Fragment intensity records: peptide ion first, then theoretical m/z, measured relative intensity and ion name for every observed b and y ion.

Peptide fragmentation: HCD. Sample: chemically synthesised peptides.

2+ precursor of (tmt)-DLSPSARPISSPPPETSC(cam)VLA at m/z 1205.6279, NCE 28
345.197 20 b1
458.281 11 b2
462.238 1 y4
545.313 27 b3
729.398 1 b5
767.925 3 b13²⁺
800.435 2 b6
816.451 2 b14²⁺
876.413 3 y8
880.973 20 b15²⁺
931.497 11 b16²⁺
933.475 2 y18²⁺
956.536 7 b7
973.466 7 y9
975.013 10 b17²⁺
1033.533 1 y20²⁺
1055.028 41 b18²⁺
1070.519 36 y10
1104.562 88 b19²⁺
1157.551 4 y11
1161.104 100 b20²⁺
1166.673 5 b9
1244.583 2 y12
1253.705 5 b10
1340.737 24 b11
1454.720 2 y14
1865.943 3 y18

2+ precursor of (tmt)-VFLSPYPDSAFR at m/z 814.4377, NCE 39
175.119 30 y1
322.187 4 y2
329.239 70 b1
393.224 4 y3
476.307 58 b2
480.257 100 y4
589.391 36 b3
595.283 2 y5
676.423 40 b4
692.336 11 y6
855.400 2 y7
936.539 18 b6
952.452 29 y8
1039.484 21 y9
1148.619 6 b8
1152.568 14 y10
1235.651 2 b9
1299.637 27 y11
1306.688 1 b10

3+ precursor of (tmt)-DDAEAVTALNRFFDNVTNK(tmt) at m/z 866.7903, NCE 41
345.197 35 b1
376.276 51 y1
460.224 100 b2
490.319 29 y2
531.261 26 b3
591.366 42 y3
660.304 75 b4
690.435 12 y4
693.365 6 b11²⁺
731.341 80 b5
804.478 43 y5
830.409 38 b6
834.457 4 y12²⁺
897.947 31 b14²⁺
919.505 7 y6
931.457 18 b7
934.515 5 y14²⁺
970.034 6 y15²⁺
1002.494 15 b8
1066.573 7 y7
1115.578 6 b9
1213.641 8 y8

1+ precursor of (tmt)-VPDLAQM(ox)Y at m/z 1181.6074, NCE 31
182.081 3 y1
329.117 7 y2
329.239 100 b1
426.291 4 b2
457.175 5 y3
528.212 3 y4
541.318 96 b3
641.296 3 y5
654.402 40 b4
725.440 53 b5
853.376 15 y7
853.498 45 b6
1000.534 8 b7

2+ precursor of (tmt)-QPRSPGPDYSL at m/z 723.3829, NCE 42
132.102 5 y1
219.134 9 y2
358.229 46 b1
382.197 1 y3
426.748 8 b6²⁺
475.274 4 b7²⁺
532.788 100 b8²⁺
594.277 2 y5
611.383 4 b3
614.320 4 b9²⁺
651.298 1 y6
657.836 4 b10²⁺
698.415 3 b4
748.351 10 y7
852.489 3 b6
1064.569 11 b8
1088.537 14 y10

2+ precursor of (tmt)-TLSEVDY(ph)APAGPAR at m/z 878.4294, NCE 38
175.119 60 y1
246.156 4 y2
331.218 100 b1
343.209 34 y3
400.230 77 y4
444.302 61 b2
471.267 8 y5
531.334 34 b3
568.320 52 y6
639.357 17 y7
660.377 55 b4
759.445 24 b5
874.472 77 b6
882.387 68 y8
997.414 17 y9
1096.482 16 y10
1117.502 21 b7
1188.539 28 b8
1225.525 6 y11
1285.591 3 b9
1312.557 21 y12
1356.629 8 b10
1413.650 4 b11
1425.641 14 y13
1581.740 6 b13

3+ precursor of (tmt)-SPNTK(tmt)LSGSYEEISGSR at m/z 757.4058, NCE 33
136.073 5 immonium Y
175.119 38 y1
317.202 100 b1
319.172 8 y3
406.204 15 y4
493.805 46 b5²⁺
519.289 40 y5
528.298 5 b3
550.347 53 b6²⁺
593.863 35 b7²⁺
622.374 16 b8²⁺
629.346 4 b4
648.331 25 y6
665.890 24 b9²⁺
747.422 62 b10²⁺
777.374 9 y7
811.943 45 b11²⁺
821.436 9 y13²⁺
871.960 5 y14²⁺
876.464 79 b12²⁺
928.981 7 y15²⁺
933.006 14 b13²⁺
940.437 7 y8
976.522 12 b14²⁺
977.508 80 y16²⁺
1027.469 6 y9
1048.549 24 b16²⁺
1084.491 14 y10
1171.523 19 y11
1284.607 6 y12

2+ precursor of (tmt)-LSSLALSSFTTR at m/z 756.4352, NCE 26
175.119 42 y1
276.167 7 y2
343.254 100 b1
377.214 5 y3
430.286 31 b2
517.318 22 b3
524.283 6 y4
611.315 10 y5
630.402 33 b4
698.347 24 y6
701.440 34 b5
811.431 18 y7
814.524 28 b6
882.468 28 y8
901.556 14 b7
988.588 7 b8
995.552 11 y9
1082.584 16 y10
1135.656 6 b9
1169.616 54 y11
1236.704 8 b10
1337.751 8 b11

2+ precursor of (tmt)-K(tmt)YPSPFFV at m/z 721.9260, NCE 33
265.155 14 y2
412.223 1 y3
467.792 44 b4²⁺
509.276 13 y4
516.318 4 b5²⁺
587.428 15 b1
589.852 100 b6²⁺
663.387 63 b7²⁺
693.361 5 y6
750.491 15 b2
856.424 4 y7
934.576 14 b4
1178.697 5 b6

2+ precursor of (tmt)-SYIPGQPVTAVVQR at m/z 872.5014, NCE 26
175.119 11 y1
303.178 2 y2
317.202 13 b1
402.246 2 y3
480.266 34 b2
501.314 2 y4
572.352 2 y5
576.330 3 y11²⁺
593.350 100 b3
632.872 2 y12²⁺
673.399 2 y6
690.402 1 b4
714.404 1 y13²⁺
747.424 3 b5
869.520 18 y8
875.482 18 b6
997.579 2 y9
1054.600 4 y10
1071.604 2 b8
1151.653 88 y11
1172.651 4 b9
1243.688 1 b10
1264.737 7 y12
1342.757 1 b11
1427.801 6 y13
1441.825 2 b12
1569.884 2 b13